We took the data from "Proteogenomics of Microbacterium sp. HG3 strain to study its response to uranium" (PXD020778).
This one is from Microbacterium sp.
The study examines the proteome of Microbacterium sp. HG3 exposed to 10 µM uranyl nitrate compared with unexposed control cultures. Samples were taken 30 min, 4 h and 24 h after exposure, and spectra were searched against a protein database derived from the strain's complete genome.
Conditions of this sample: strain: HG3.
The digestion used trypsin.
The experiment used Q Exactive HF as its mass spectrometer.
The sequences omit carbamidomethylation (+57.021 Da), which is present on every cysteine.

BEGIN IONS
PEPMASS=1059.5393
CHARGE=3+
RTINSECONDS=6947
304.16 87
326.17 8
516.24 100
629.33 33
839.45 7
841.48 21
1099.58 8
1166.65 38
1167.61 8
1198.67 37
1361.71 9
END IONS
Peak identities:
mz,ion
304.16,y2 +ER
516.24,y4 +PD
629.33,y5 +I
841.48,y7 +LV
1166.65,y10 +PID
839.45,b8
1099.58,b10 +FL
1198.67,b11 +V
1361.71,b12 +Y
326.17,internal-PID
Proposed sequence: GRPVTDVNFLVYFNSGDEPIDLVIPDER (probable)
Chemical formula: C143H218N36O46; Calculated monoisotopic mass: 3175.5826 Da; Error: +4.2 ppm; Cleavages seen: 9 of 27; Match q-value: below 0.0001; Observed mass: 3175.596 Da